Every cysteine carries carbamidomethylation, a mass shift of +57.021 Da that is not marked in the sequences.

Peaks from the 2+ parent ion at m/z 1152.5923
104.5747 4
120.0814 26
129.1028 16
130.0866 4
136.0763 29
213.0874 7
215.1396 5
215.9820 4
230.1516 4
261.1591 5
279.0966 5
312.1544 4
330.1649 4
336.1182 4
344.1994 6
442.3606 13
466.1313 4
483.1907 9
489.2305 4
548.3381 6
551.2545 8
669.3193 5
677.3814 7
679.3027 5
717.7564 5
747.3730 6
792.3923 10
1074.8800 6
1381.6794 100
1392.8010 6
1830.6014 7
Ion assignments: y5 at 548.3381, y6 at 677.3814, y12 at 1381.6794, b4 at 483.1907, y1-18 at 129.1028, y1-17 at 130.0866, b6-18 at 679.3027, b7-18 at 792.3923, internal-PD at 213.0874, internal-LT at 215.1396, internal-TK at 230.1516, internal-YD at 279.0966, internal-DLT-18 at 312.1544, internal-DLT at 330.1649, internal-GYD at 336.1182, internal-IPDY at 489.2305, Imm-F at 120.0814, Imm-Y at 136.0763
Best match: FGYDLTLIPDYLTDEATTKK [60%]
Measured neutral mass: 2303.170 Da

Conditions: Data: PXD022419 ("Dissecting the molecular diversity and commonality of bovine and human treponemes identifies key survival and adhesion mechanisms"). Digestion enzyme: trypsin. Acquisition was done on Q Exactive.